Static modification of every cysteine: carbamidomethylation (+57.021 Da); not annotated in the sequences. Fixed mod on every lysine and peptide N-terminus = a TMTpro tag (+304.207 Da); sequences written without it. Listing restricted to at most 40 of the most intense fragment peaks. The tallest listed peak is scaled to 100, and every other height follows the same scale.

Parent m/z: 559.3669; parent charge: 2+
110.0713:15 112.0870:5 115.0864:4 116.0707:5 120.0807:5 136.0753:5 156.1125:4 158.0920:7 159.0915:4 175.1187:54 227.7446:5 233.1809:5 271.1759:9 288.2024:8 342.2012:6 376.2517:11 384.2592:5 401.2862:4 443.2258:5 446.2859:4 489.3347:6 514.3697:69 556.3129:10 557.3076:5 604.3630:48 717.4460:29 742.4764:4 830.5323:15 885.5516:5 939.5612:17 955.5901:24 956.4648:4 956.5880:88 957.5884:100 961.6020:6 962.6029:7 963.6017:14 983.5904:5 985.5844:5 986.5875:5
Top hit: AIDIILR (0.65) / ALDILIR (0.35)
The I/L forms fit the peaks equally well.
Identified fragments for the first candidate:
110.0713 15 unassigned
112.0870 5 imm R-NH3
115.0864 4 unassigned
116.0707 5 unassigned
120.0807 5 unassigned
136.0753 5 unassigned
156.1125 4 unassigned
158.0920 7 y1-NH3
159.0915 4 unassigned
175.1187 54 y1
227.7446 5 unassigned
233.1809 5 unassigned
271.1759 9 y2-NH3
288.2024 8 y2
342.2012 6 internal IDI
376.2517 11 b1
384.2592 5 y3-NH3
401.2862 4 y3
443.2258 5 unassigned
446.2859 4 unassigned
489.3347 6 b2
514.3697 69 y4
556.3129 10 unassigned
557.3076 5 unassigned
604.3630 48 b3
717.4460 29 b4
742.4764 4 y6
830.5323 15 b5
885.5516 5 unassigned
939.5612 17 unassigned
955.5901 24 unassigned
956.4648 4 unassigned
956.5880 88 unassigned
957.5884 100 unassigned
961.6020 6 unassigned
962.6029 7 unassigned
963.6017 14 unassigned
983.5904 5 unassigned
985.5844 5 unassigned
986.5875 5 unassigned

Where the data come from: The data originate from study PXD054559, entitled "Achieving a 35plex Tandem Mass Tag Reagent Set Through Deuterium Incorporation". Taxonomy: Homo sapiens. Recorded for this sample: material: cells. The protease used was trypsin. Fragmentation was carried out by HCD.